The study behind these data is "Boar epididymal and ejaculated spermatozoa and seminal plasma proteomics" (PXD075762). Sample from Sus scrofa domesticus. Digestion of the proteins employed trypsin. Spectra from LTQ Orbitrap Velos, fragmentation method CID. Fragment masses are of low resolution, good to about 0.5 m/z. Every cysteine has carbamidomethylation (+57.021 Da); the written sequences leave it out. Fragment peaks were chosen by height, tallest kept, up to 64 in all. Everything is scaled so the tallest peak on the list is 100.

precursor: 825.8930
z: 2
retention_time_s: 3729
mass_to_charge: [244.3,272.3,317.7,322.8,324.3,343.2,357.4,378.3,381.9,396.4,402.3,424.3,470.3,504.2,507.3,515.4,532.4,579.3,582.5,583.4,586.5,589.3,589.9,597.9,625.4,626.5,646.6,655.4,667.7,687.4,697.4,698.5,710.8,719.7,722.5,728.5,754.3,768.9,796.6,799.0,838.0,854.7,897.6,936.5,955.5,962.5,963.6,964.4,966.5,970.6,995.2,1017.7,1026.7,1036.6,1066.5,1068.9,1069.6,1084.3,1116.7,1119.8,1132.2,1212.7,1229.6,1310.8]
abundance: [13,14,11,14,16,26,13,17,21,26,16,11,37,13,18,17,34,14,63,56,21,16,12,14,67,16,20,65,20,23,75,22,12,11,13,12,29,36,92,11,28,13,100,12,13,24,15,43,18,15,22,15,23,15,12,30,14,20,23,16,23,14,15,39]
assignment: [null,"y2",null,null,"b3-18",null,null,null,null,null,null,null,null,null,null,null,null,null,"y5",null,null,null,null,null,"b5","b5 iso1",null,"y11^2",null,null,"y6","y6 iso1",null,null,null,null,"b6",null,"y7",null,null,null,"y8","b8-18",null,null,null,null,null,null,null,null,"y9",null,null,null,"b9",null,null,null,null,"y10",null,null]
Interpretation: N[+0.9840]PEPWETVDPNVPR (0.70) / another sequence or form (0.30)
Neutral mass: 1649.771 Da